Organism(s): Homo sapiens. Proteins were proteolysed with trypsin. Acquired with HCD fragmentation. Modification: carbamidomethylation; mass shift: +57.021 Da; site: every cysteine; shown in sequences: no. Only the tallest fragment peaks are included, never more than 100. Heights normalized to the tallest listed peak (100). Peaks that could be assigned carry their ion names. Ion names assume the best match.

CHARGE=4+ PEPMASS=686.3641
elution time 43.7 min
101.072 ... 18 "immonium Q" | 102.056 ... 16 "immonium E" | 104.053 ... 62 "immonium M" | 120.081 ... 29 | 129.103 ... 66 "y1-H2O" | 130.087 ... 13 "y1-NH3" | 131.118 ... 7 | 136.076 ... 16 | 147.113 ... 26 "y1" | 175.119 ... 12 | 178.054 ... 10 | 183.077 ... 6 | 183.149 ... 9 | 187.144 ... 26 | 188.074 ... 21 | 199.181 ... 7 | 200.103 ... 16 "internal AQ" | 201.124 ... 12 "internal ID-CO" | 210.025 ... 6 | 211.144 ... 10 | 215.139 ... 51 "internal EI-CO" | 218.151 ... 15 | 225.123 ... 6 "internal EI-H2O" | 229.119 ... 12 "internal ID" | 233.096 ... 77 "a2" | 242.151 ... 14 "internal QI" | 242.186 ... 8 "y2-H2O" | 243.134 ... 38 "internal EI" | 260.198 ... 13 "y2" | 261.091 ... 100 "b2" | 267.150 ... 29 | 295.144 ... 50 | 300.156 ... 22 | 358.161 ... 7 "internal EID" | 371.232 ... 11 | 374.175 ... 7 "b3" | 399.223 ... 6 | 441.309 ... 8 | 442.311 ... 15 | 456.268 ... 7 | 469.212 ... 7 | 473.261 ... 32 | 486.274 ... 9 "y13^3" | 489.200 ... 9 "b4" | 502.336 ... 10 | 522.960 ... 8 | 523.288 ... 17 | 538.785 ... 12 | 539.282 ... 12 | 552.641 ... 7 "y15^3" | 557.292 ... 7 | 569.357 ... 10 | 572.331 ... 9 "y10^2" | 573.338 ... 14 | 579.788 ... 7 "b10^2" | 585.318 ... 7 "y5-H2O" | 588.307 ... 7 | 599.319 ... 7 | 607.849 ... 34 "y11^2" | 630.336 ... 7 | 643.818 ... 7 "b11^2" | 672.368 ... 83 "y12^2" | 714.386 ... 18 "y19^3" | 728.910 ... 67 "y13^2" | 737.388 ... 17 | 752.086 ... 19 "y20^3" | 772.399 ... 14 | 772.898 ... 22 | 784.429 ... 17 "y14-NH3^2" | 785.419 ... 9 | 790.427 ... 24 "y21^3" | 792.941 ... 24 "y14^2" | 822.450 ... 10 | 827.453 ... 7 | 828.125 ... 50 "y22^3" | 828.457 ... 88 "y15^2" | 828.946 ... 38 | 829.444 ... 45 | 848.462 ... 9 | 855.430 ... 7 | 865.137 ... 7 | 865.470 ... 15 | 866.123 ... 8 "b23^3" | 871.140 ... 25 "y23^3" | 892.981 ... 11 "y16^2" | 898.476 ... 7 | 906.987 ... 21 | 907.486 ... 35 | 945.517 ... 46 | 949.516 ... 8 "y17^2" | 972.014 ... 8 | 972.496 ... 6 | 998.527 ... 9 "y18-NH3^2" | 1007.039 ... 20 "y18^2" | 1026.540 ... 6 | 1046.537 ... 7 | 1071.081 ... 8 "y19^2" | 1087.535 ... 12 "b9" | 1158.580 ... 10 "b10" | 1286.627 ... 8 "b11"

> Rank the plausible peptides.
MEIDLKDLEAQIEAANKARDEVIK
Assignment confidence: near certain, 99%
Alternative assignments: none found

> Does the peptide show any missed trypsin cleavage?
Count: 3. Location: after K6, K17 and R19.

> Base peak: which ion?
m/z 261.091 represents b2, namely the first 2 residues (ME), charge 1+.

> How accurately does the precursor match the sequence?
The calculated m/z is 686.3640, so the error is +0.1 ppm.